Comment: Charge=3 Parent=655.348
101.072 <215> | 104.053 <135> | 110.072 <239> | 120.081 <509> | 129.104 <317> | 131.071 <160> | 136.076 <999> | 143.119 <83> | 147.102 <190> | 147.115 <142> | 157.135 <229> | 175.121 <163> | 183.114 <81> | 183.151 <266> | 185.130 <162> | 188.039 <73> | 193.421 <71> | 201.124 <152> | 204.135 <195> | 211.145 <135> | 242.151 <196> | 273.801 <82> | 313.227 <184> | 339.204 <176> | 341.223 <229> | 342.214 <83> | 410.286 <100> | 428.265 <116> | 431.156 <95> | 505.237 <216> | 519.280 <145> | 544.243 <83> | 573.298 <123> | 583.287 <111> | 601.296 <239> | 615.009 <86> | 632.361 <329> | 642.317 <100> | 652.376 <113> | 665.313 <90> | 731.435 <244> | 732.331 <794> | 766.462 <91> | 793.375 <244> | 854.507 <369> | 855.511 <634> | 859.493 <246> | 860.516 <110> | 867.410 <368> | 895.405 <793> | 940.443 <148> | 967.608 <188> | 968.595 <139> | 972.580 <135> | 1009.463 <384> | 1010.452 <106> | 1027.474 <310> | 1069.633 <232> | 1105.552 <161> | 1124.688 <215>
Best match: DRESIMYPLQVIESVGK (firm)
Modifications: none | Theoretical neutral mass: 1963.0085 Da | Matched intensity: 47% | Neutral mass: 1963.022 Da | Residues the ladder does not order: D1-I5, E13-V15
What each peak is: [(101.072, "immonium Q"), (104.053, "immonium M"), (129.104, "y1-18"), (136.076, "immonium Y"), (147.115, "y1"), (204.135, "y2"), (339.204, "int. PLQ"), (341.223, "int. LQV"), (519.280, "y5"), (573.298, "a5"), (583.287, "b5-18"), (601.296, "b5"), (632.361, "y6"), (731.435, "y7"), (732.331, "b6"), (859.493, "y8"), (867.410, "a7"), (895.405, "b7"), (972.580, "y9"), (1069.633, "y10"), (1105.552, "b9")]

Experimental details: Source organism: Saccharomyces cerevisiae. Recorded for this sample: material: mitochondria; genotype: fmp40 deletion; method: Orbitrap Exploris 480, DDA positive mode. Proteolysis was carried out with trypsin. Fragmentation = HCD.